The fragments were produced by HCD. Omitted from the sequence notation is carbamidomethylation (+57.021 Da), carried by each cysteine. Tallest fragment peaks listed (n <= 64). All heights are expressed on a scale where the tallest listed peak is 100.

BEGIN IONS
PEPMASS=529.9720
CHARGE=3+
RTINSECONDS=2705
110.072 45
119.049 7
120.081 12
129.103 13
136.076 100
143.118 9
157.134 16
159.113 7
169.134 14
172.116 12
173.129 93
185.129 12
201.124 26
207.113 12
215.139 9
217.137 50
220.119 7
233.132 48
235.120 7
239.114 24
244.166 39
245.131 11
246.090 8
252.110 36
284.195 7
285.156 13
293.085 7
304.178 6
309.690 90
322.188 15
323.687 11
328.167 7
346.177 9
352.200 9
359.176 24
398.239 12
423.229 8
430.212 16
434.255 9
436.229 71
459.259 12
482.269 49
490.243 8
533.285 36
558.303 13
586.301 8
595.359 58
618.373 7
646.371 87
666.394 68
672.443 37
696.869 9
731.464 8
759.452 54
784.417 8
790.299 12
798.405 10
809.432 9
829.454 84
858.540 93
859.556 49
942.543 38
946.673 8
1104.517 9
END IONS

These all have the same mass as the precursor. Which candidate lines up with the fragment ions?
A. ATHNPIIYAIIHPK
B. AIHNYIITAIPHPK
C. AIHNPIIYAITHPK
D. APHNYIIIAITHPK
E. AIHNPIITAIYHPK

The peptide is AIHNPIIYAITHPK (C).

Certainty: high
Fragment assignments:
m/z 244.166: y2
m/z 482.269: y4
m/z 595.359: y5
m/z 666.394: y6
m/z 829.454: y7
m/z 942.543: y8
m/z 185.129: b2
m/z 322.188: b3
m/z 436.229: b4
m/z 533.285: b5
m/z 646.371: b6
m/z 323.687: b6++
m/z 759.452: b7
m/z 129.103: y1-H2O
m/z 304.178: b3-H2O
m/z 157.134: a2
m/z 618.373: a6
m/z 215.139: int IT
m/z 235.120: int HP
m/z 239.114: int TH
m/z 252.110: int HN
m/z 352.200: int ITH
m/z 110.072: H immonium
m/z 136.076: Y immonium